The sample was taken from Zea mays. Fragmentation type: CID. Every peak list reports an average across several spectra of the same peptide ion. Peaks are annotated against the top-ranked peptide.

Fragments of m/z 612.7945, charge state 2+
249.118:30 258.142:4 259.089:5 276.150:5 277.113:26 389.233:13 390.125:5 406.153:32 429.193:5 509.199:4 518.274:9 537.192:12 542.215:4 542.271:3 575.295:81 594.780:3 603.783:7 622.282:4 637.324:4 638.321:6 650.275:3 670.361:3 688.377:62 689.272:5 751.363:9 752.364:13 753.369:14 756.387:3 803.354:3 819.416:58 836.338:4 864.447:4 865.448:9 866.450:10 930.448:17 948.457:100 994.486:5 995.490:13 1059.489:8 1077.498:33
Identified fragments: 948.457 (y(8)), 575.295 (y(5)), 688.377 (y(6)), 819.416 (y(7)), 1077.498 (y(9)), 406.153 (b(3)), 249.118 (a(2)), 277.113 (b(2)), 930.448 (y(8)-H2O), 389.233 (y(3)), 537.192 (b(4)), 518.274 (y(4)), 1059.489 (y(9)-H2O), 603.783 (prec-H2O++), 276.150 (y(2)), 259.089 (int EE), 390.125 (int EEM), 429.193 (int GELE), 258.142 (y(2)-H2O), 509.199 (a(4)), 622.282 (a(5)), 836.338 (b(7)), 650.275 (b(5)), 670.361 (y(6)-H2O)
Match: FEEMIGELEK (99%)
Calculated mass: 1223.5744 Da; Explained intensity: 83%; Stretches of unproven order: E9-K10